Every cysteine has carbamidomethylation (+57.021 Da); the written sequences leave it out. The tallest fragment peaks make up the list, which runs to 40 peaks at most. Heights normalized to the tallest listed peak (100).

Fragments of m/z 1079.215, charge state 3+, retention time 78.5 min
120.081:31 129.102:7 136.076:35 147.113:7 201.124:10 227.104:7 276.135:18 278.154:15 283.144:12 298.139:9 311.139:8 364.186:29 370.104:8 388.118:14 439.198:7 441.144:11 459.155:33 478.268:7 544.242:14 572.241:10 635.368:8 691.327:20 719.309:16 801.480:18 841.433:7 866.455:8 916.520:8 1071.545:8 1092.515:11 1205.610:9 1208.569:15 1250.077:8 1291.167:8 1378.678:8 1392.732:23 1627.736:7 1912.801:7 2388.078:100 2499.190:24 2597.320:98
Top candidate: SIYFQPPSFYVSAQDLPHIEN(deam)GGVAVLTGK (0.60)
Observed mass: 3234.623 Da
What each peak is:
* 147.113 = y1
* 801.480 = y9
* 916.520 = y10
* 1392.732 = y14
* 2597.320 = y25
* 201.124 = b2
* 364.186 = b3
* 129.102 = y1-H2O
* 866.455 = y17-NH3++
* 439.198 = internal-YFQ
* 120.081 = immonium F
* 136.076 = immonium Y

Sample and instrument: In terms of species, the sample is from Homo sapiens. The sample: material: laser-microdissected glomeruli (FFPE kidney biopsy). The protein sample was treated with trypsin for digestion.